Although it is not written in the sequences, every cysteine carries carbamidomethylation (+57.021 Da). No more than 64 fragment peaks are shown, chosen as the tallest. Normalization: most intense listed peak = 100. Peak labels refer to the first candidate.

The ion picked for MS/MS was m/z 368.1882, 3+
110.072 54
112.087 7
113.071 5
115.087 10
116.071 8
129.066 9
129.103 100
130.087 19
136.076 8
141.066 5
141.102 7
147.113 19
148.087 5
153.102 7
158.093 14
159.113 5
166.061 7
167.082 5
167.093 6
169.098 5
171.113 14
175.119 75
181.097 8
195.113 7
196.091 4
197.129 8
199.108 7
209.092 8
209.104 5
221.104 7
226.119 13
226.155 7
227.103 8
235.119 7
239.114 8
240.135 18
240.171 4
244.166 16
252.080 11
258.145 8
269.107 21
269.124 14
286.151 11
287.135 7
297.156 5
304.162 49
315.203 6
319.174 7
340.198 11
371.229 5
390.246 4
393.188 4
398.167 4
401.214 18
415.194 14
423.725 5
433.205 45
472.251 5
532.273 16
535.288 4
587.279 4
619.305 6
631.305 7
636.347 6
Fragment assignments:
175.119: y1+ +R
304.162: y2+ +E
401.214: y3+ +P
472.251: y4+ +A
587.279: y5+ +D
631.305: b7+
158.093: y1-NH3+
286.151: y2-H2O+
287.135: y2-NH3+
112.087: R-NH3 immonium
Candidates, best first:
#1 KVGSSGDAPER (confident, 99%)
Mods: none
Calculated mass: 1101.5415 Da
Precursor error: +1.2 ppm
Matched intensity: 24%
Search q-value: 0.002
Precursor neutral mass: 1101.543 Da
Stretches of unproven order: K1-G6

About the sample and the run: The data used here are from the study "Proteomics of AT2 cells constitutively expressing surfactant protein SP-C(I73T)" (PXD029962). The sample was sourced from Mus musculus. Sample details: strain: C57BL/6J; material: isolated lung alveolar type 2 cells; genotype: wild type (WT/CreERT). Enzymatic digestion was performed using trypsin. The fragmentation method was HCD, and the measurements were made on Q Exactive HF.